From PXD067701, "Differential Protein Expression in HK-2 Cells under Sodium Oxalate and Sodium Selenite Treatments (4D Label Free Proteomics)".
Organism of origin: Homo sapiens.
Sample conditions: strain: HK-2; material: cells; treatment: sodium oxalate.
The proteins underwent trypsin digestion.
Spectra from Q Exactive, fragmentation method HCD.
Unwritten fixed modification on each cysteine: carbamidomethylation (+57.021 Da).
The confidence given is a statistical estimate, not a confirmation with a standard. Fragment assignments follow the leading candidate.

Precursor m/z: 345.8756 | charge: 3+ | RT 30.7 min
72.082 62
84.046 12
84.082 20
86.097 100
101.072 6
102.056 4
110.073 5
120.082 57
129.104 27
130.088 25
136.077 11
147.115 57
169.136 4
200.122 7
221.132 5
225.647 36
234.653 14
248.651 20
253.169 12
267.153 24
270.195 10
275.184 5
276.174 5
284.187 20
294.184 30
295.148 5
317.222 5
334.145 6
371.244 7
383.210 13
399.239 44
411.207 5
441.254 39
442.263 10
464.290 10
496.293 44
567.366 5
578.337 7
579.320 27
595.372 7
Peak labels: 147.115 (y1 +K), 399.239 (b4), 200.122 (b4^2+), 496.293 (b5 +P), 248.651 (b5^2+), 129.104 (y1-H2O), 130.088 (y1-NH3), 371.244 (a4), 72.082 (immonium V), 84.082 (immonium K-NH3), 120.082 (immonium F)
ID: NGKVPFFVK (70%)